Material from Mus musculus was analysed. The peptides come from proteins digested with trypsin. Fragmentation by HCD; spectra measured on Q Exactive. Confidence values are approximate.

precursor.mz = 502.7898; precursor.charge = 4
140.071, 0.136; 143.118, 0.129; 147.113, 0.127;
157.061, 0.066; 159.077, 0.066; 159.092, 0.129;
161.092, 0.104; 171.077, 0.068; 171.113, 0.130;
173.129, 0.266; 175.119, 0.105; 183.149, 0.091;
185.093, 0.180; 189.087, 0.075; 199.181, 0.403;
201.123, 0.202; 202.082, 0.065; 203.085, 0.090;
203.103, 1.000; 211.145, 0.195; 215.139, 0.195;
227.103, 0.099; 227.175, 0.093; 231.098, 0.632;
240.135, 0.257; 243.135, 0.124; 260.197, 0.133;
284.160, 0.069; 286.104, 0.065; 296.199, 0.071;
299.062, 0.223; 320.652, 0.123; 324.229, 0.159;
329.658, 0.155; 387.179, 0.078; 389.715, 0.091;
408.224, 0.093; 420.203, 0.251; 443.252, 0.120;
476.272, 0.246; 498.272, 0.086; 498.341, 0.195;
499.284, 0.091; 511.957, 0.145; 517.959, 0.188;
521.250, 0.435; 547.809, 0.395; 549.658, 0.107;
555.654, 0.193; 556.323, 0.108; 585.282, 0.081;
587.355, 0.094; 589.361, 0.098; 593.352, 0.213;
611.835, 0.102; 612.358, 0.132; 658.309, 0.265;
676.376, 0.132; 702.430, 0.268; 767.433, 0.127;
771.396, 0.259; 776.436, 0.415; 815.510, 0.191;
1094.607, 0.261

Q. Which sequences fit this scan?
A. TEILSLEKPLLLHTGMGR
Posterior probability: 0.99

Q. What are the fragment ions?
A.
  159.077 internal TG
  173.129 internal LS-CO
  175.119 y1
  183.149 internal PL-CO
  199.181 internal IL-CO
  201.123 internal LS
  203.103 a2
  211.145 internal PL
  215.139 internal EI-CO
  227.175 internal IL
  231.098 b2
  243.135 internal EI
  320.652 y6-H2O²⁺
  324.229 internal PLL
  329.658 y6²⁺
  420.203 y4
  443.252 internal EILS
  499.284 y9²⁺
  517.959 y14³⁺
  521.250 y5
  547.809 y10²⁺
  555.654 y15³⁺
  593.352 y16³⁺
  658.309 y6
  676.376 y12²⁺
  767.433 y14-H2O²⁺
  771.396 y7
  776.436 y14²⁺
  1094.607 y10

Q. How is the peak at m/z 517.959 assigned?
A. The m/z 517.959 peak is y14³⁺, meaning the last 14 residues (SLEKPLLLHTGMGR), charge 3+.